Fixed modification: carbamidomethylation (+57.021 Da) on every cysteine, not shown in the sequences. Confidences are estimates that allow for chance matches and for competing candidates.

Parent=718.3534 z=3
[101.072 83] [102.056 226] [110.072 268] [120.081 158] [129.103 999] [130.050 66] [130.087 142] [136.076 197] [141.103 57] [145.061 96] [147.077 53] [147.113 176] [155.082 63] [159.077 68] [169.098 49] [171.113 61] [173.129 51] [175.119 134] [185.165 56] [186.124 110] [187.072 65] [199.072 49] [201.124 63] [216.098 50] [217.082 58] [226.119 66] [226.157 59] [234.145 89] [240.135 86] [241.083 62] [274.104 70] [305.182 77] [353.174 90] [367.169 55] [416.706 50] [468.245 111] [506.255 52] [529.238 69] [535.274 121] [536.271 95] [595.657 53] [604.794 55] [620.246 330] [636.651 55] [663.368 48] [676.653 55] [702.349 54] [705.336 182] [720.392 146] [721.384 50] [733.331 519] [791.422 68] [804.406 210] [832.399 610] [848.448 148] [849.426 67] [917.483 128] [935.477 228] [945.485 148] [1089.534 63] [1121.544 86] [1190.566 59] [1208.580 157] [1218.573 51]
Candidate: SRDTCIVISGESGAGKTEASK
Assignment confidence: 0.99
Runners-up: n/a
PTMs: only the fixed ones | Formula: C86H149N27O35S | Backbone bonds with an ion: 15 of 20 | Protein: Unconventional myosin-Ig (MYO1G, B0I1T2) | Location: 93-113 | Neutral mass: 2152.038 Da
Ion assignments:
102.056,imm(E)
129.103,y1-H2O
130.087,y1-NH3
145.061,int(SG)
147.113,y1
159.077,int(AS)
173.129,int(IS-CO)
186.124,int(GK)
187.072,int(GE)
199.072,int(DT-H2O)
201.124,int(IS)
216.098,int(SGA)
217.082,int(DT)
234.145,y2
274.104,int(SGE)
305.182,y3
367.169,b6++
416.706,b7++
468.245,y10++
535.274,y5
536.271,b10-H2O++
604.794,y13++
620.246,b5
663.368,y6
702.349,y15-NH3++
705.336,a6
720.392,y7
733.331,b6
791.422,y8
804.406,a7
832.399,b7
848.448,y9
917.483,a8
935.477,y10
945.485,b8
1089.534,b10
1121.544,y12
1190.566,y13-H2O
1208.580,y13
1218.573,b11

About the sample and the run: The sample was prepared from Homo sapiens. Sample conditions: material: peripheral blood mononuclear cells; treatment: inflammatory stimulation; extract: nuclear proteins; method: Q Exactive LC-MS/MS. Digested with trypsin. Fragmented using HCD.